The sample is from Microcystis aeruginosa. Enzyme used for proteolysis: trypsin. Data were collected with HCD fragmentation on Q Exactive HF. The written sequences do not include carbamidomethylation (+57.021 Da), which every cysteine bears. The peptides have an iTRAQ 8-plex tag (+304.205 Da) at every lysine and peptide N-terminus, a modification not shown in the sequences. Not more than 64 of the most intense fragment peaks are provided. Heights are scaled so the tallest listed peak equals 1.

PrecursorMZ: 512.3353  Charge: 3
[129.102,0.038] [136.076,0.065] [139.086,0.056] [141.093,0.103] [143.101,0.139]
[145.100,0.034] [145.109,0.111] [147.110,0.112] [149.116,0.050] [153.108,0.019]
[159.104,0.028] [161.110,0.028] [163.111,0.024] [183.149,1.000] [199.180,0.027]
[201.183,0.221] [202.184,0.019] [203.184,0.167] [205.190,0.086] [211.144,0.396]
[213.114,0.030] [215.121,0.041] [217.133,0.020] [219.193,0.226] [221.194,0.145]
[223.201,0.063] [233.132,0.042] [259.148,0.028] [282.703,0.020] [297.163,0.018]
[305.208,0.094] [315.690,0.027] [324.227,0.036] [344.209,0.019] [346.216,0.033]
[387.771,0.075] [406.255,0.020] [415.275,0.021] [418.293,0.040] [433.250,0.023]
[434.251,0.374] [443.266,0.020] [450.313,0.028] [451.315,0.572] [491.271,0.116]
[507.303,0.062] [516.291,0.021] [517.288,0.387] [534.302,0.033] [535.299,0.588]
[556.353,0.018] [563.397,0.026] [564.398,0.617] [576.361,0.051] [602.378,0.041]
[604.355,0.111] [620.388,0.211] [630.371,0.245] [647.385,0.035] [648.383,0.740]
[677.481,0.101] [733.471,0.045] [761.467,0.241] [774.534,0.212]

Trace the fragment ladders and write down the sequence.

Neutral precursor mass: 1533.984 Da, from m/z 512.3353 at charge 3+.

For the y series, read from the C-terminus and start from water plus a proton (19.018):
y1 451.315: +432.297 = K(+304.21)
y2 564.398: +113.083 = L/I
y3 677.481: +113.083 = L/I
y4 774.534: +97.053 = P
Going from the last y ion to the whole peptide (MH+): 760.46 = a stretch of undetermined residues

b series read N-terminus first; origin at a proton (1.007):
b1 434.251: +433.244 = E with the terminal +304.21
b2 535.299: +101.048 = T
b3 648.383: +113.084 = L/I
b4 761.467: +113.084 = L/I

The matched peptide reads ETLIPILK and has a calculated mass of 1533.996 Da. The steps do not tell L from I, so the letters chosen there are not shown by the ladders.

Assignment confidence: 99%
Peaks accounted for: y1 = 451.315; y2 = 564.398; y2^2+ = 282.703; y3 = 677.481; y4 = 774.534; y4^2+ = 387.771; b1 = 434.251; b2 = 535.299; b3 = 648.383; b4 = 761.467; b2-H2O = 517.288; b3-H2O = 630.371; a1 = 406.255; a2 = 507.303; a3 = 620.388; a4 = 733.471; int. IP-CO = 183.149; int. IP = 211.144; int. LIP = 324.227; tag ion = 305.208